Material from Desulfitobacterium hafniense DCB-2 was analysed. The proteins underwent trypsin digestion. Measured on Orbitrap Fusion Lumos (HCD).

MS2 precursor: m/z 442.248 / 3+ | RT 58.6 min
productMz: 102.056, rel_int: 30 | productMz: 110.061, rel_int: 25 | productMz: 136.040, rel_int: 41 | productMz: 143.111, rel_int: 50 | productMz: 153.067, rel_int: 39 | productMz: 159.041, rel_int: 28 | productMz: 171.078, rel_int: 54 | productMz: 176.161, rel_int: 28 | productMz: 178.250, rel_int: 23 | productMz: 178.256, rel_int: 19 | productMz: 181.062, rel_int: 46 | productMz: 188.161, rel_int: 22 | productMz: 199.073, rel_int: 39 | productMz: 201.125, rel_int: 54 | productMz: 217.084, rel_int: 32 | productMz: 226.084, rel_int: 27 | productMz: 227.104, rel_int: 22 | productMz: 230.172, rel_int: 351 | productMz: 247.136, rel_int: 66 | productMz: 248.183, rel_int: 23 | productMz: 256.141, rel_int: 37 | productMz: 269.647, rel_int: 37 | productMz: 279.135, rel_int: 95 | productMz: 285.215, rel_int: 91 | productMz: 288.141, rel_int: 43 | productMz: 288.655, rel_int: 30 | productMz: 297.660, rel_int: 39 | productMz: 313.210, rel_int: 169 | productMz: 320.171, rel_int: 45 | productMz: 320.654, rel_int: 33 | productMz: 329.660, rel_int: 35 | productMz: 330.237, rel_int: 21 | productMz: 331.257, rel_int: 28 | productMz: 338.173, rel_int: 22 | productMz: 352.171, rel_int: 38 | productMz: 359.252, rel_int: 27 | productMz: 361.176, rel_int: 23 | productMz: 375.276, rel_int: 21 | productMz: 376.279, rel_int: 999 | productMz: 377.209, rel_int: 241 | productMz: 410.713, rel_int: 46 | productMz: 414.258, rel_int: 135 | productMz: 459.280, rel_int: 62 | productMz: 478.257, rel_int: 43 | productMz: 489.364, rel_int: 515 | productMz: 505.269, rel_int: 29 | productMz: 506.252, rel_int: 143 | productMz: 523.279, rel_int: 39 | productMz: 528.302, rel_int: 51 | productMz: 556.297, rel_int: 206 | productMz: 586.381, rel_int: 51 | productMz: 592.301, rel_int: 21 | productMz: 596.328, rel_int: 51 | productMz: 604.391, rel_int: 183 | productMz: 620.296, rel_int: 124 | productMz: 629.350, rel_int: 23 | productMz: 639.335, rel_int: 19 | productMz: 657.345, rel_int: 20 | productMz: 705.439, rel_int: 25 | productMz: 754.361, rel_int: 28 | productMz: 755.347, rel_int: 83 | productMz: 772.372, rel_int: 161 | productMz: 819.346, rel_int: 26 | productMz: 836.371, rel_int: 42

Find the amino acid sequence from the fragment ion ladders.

The precursor is at m/z 442.248, its charge is 3+, and its neutral mass is 1323.722 Da.

y series, C-terminal end first, starting from the mass of water plus a proton (19.018):
y1 376.279: +357.261 = K(+229.16)
y2 489.364: +113.085 = L/I
y3 604.391: +115.027 = D
y4 705.439: +101.048 = T
From the final y ion to the full peptide (MH+): 619.29 = residues not identified by this step

b series from the N-terminal end, starting value H+ (1.007):
b1 377.209: +376.202 = M(+15.99) with the terminal +229.16
b2 506.252: +129.043 = E
b3 620.296: +114.044 = N
b5 836.371: +216.075 = a gap consistent with D + T, or E + S
From: last b ion; to: whole peptide (MH+ - H2O); difference: 470.35 = a gap consistent with K(+229.16) + L/I

The matching sequence is [TMT6plex]-M[Oxidation]ENTDLK[TMT6plex], which has a calculated mass of 1323.711 Da. These steps cannot tell L from I.

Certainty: firm
Interpreted peaks: 376.28: y1; 489.36: y2; 604.39: y3; 705.44: y4; 377.21: b1; 506.25: b2; 620.30: b3; 836.37: b5; 359.25: y1-NH3; 586.38: y3-H2O; 556.30: b3-CH4SO; 657.35: b4-CH4SO; 772.37: b5-CH4SO; 819.35: b5-NH3; 478.26: a2; 592.30: a3; 199.07: internal TD-H2O; 217.08: internal TD; 102.06: immonium E; 230.17: cleaved tag